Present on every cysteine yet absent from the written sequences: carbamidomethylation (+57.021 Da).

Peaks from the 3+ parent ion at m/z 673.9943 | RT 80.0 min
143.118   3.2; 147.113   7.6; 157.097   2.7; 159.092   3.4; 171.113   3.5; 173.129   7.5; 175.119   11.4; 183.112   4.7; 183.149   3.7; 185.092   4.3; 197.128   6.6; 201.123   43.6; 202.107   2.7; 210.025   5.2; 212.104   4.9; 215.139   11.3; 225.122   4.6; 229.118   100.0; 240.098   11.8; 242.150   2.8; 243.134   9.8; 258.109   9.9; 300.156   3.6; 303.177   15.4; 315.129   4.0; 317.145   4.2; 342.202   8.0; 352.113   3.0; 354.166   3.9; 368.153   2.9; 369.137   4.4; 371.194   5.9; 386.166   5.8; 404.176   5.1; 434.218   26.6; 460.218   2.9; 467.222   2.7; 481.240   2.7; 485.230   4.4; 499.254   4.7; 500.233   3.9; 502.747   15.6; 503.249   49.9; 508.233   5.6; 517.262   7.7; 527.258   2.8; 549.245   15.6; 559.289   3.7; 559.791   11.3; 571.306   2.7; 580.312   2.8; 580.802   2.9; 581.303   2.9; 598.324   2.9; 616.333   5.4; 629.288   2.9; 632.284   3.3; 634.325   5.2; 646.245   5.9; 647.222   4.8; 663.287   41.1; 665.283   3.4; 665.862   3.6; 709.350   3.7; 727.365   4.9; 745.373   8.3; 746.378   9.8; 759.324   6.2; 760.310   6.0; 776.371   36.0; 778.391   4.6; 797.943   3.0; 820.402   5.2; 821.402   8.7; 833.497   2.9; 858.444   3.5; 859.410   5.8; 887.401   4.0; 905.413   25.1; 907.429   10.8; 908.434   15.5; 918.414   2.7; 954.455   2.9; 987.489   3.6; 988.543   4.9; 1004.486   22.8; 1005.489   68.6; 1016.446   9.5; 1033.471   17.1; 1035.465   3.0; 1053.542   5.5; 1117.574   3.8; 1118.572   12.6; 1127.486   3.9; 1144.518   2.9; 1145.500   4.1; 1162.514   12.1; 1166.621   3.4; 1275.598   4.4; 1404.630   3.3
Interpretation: LSSSAAVEIEQELNDMGAR 99%
Modifications: none
Molecular formula: C82H138N24O33S
Theoretical neutral mass: 2018.9579 Da
Error: +1.6 ppm
Explained intensity: 36%
Bond coverage: 13 of 18
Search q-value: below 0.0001
Protein's organism: Ectocarpus siliculosus
Observed mass: 2018.961 Da
Residues the ladder does not order: L1-S2, S3-A6, G17-A18
Explained peaks: {"a2": 173.129, "y1": 175.119, "b2-H2O": 183.112, "b2": 201.123, "internal AAV": 242.150, "internal AVE": 300.156, "y3": 303.177, "internal SSAA": 317.145, "internal IEQ": 371.194, "y4": 434.218, "b6-H2O": 499.254, "internal EIEQ": 500.233, "y9-H2O^2": 508.233, "b6": 517.262, "y5": 549.245, "b7-H2O": 598.324, "b7": 616.333, "y6": 663.287, "b8-H2O": 727.365, "b8": 745.373, "y7": 776.371, "y8-H2O": 887.401, "y8": 905.413, "b10": 987.489, "y9-NH3": 1016.446, "y9": 1033.471, "y10": 1162.514, "y11": 1275.598, "y12": 1404.630}
Probable second peptide in the scan: VELPSWCDLVK (2+), giving y1 147.113, b2 229.118, b3 342.202, y5 634.325, y6 820.402, y7 907.429, y8 1004.486, y9 1117.574

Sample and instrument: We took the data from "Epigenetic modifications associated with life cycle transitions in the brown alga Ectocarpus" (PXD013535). Material from Ectocarpus siliculosus was analysed. Conditions of this sample: strain: Ec32; material: histones from isolated nuclei; extract: acid-extracted histones, SDS-PAGE gel band, protease digest. The digest was prepared with trypsin. Fragment spectra were generated by HCD and measured on Q Exactive HF-X.